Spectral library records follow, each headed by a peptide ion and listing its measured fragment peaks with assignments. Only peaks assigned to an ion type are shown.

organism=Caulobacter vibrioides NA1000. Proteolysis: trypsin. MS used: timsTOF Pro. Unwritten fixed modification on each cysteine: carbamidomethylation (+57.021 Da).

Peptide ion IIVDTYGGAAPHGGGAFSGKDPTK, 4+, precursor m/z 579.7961
199.180 5 a(2)
215.103 4 internal-VD
227.173 6 b(2)
278.113 7 internal-YGG
298.139 11 internal-VDT-H2O
316.149 10 internal-VDT
326.243 5 b(3)
327.202 4 y(3)-H2O
345.212 56 y(3)
349.151 8 internal-YGGA
388.180 6 internal-SGKD
442.223 5 y(4)-H2O
460.237 17 y(4)
477.218 8 internal-PHGGGA
629.811 14 y(13)++
645.358 11 y(6)
732.386 18 y(7)
879.458 6 y(8)
1064.537 8 y(11)
1121.559 21 y(12)
1337.659 14 y(14)-H2O
1355.668 66 y(14)
1426.714 17 y(15)
1497.740 6 y(16)
1554.760 21 y(17)
1593.770 8 y(18)-H2O
1611.789 100 y(18)
1757.813 5 y(19)-NH3
1774.851 64 y(19)
1875.897 21 y(20)
1972.912 10 y(21)-H2O
1990.922 28 y(21)
Confidence in the match: firm